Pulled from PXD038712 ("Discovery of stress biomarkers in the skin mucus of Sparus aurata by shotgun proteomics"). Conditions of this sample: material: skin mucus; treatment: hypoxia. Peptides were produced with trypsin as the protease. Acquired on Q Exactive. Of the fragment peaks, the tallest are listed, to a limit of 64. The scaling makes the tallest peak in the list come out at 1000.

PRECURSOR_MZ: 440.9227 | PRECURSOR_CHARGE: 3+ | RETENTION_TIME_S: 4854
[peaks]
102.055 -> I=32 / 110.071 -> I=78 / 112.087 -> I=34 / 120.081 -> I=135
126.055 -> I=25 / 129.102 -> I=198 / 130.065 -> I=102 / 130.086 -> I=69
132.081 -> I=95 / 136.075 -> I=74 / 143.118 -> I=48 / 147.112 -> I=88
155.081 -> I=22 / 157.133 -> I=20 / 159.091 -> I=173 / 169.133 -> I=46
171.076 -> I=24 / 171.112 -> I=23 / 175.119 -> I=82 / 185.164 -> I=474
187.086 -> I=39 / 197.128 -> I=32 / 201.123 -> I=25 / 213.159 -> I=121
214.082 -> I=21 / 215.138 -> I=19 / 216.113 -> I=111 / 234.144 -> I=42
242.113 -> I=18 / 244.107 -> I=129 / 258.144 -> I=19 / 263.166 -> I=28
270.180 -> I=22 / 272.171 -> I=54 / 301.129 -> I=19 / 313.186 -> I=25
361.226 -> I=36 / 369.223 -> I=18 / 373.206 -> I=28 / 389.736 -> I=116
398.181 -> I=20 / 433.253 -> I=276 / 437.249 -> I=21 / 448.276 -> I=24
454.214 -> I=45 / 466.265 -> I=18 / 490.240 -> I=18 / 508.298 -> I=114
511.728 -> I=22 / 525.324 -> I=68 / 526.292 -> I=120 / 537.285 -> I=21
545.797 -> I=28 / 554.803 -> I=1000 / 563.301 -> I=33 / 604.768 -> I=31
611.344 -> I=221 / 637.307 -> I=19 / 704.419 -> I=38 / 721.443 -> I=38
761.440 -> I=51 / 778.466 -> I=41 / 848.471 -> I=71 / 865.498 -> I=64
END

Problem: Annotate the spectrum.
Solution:
  554.803 y10^2
  185.164 a2
  433.253 y8^2
  611.344 y11^2
  159.091 imm(W)
  244.107 internal GW
  213.159 b2
  526.292 y9^2
  389.736 y7^2
  508.298 y4-NH3
  216.113 internal GW-CO
  175.119 y1
  848.471 y8-NH3
  525.324 y4
  865.498 y8
  272.171 y2
  761.440 y7-NH3
  143.118 internal LG-CO
  169.133 internal PV-CO
  778.466 y7
  721.443 y6
  704.419 y6-NH3
  361.226 y6^2
  112.087 imm(R-NH3)
  197.128 internal PV
  545.797 y10-H2O^2
  263.166 y4^2
  171.112 internal LG
  270.180 b3
  155.081 internal GP
  242.113 internal SGP

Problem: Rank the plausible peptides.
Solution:
1. VLGWSGPVPRPR (very strong, 99%)